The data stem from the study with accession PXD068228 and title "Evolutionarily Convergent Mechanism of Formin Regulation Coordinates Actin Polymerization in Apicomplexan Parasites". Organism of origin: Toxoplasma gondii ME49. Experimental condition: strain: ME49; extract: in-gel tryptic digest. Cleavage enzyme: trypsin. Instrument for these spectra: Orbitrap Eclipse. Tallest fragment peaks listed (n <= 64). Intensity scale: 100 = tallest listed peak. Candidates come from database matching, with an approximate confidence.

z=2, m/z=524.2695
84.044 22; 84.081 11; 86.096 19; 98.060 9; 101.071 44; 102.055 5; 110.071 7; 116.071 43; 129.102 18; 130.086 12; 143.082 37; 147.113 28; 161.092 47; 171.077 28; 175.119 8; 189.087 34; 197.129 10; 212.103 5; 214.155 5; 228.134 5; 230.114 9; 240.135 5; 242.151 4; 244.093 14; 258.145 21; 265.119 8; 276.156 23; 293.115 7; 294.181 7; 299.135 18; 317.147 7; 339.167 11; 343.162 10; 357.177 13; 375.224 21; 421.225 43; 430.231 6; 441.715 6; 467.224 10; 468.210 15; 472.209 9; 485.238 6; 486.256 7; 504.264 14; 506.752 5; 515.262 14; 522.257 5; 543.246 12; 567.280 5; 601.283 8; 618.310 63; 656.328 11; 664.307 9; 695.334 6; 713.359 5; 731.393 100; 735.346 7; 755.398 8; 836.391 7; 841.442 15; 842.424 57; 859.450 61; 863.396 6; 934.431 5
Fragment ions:
Imm-E-H2O	84.044
Imm-K-NH3	84.081
Imm-L/I	86.096
Imm-Q	101.071
Imm-E	102.055
y1-H2O	129.102
y1-NH3	130.086
y1	147.113
a2	161.092
b2-H2O	171.077
b2	189.087
internal-TQ-H2O	212.103
internal-QL-CO	214.155
internal-LN	228.134
internal-TQ	230.114
internal-QL	242.151
internal-NE	244.093
y2-H2O	258.145
y2	276.156
b3-H2O	299.135
b3	317.147
internal-LNE-H2O	339.167
internal-NEV	343.162
internal-LNE	357.177
y3	375.224
y7-H2O++	421.225
b4	430.231
internal-QLNE	485.238
y4-H2O	486.256
y4	504.264
prec-H2O++	515.262
y5-NH3	601.283
y5	618.310
y6	731.393
y7-H2O	841.442
y7-NH3	842.424
y7	859.450
Top hit: STQLNEVEK
Confidence in the match: 0.99
Other contenders: -
Molecular formula: C43H74N12O18
Calculated monoisotopic mass: 1046.5244 Da
Backbone bonds with an ion: 7 of 8
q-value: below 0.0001
Precursor neutral mass: 1046.524 Da
Residues whose order the peaks leave open: S1-T2